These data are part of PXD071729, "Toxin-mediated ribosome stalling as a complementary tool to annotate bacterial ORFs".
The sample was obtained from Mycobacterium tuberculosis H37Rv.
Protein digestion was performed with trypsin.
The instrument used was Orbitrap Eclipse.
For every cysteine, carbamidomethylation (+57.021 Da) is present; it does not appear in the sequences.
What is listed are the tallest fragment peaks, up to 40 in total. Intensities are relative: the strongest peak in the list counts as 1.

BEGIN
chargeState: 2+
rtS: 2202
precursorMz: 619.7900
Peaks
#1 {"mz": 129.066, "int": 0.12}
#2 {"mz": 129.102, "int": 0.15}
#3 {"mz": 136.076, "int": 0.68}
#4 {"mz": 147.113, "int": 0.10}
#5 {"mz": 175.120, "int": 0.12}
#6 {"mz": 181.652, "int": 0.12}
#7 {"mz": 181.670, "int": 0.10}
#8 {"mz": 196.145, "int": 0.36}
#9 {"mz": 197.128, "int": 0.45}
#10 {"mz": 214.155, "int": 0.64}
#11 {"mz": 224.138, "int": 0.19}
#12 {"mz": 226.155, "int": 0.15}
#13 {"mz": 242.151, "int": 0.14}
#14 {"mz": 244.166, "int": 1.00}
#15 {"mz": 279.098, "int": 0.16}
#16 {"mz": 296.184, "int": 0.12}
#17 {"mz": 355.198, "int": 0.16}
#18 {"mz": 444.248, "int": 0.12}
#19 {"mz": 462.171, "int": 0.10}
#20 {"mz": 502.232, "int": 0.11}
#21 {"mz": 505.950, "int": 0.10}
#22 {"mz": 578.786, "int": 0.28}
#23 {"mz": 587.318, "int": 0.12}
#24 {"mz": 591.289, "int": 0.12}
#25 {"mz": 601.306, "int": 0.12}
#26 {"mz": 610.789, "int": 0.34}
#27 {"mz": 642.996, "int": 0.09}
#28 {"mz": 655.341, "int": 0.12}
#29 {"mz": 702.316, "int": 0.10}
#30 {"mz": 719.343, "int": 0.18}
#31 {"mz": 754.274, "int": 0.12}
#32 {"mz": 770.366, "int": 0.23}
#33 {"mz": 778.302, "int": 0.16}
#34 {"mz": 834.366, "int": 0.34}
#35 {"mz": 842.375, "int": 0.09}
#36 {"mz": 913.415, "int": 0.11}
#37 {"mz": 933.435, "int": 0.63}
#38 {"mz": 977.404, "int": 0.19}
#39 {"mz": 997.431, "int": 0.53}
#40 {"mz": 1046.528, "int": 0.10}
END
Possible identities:
* QIYDQM[Oxidation]AEPK - 0.99
PTMs: oxidation on M6
Calculated monoisotopic mass: 1237.5649 Da
Precursor mass error: +0.5 ppm
Matched intensity: 71%
Backbone bonds with an ion: 7 of 9
Protein: NADH-quinone oxidoreductase subunit B (nuoB, P9WJH1)
Residues: 86-95
Observed mass: 1237.565 Da
Residues whose order the peaks leave open: Q1-I2, A7-E8
Fragment assignments:
- 147.113: y_1
- 244.166: y_2
- 444.248: y_4
- 591.289: y_5
- 719.343: y_6
- 834.366: y_7
- 997.431: y_8
- 242.151: b_2
- 129.102: y_1-H2O
- 226.155: y_2-H2O
- 355.198: y_3-H2O
- 655.341: y_6-CH4SO
- 702.316: y_6-NH3
- 770.366: y_7-CH4SO
- 933.435: y_8-CH4SO
- 224.138: b_2-H2O
- 502.232: b_4-H2O
- 778.302: b_6-NH3
- 977.404: b_8-H2O
- 214.155: a_2
- 610.789: precursor-H2O(2+)
- 279.098: internal YD
- 136.076: Imm-Y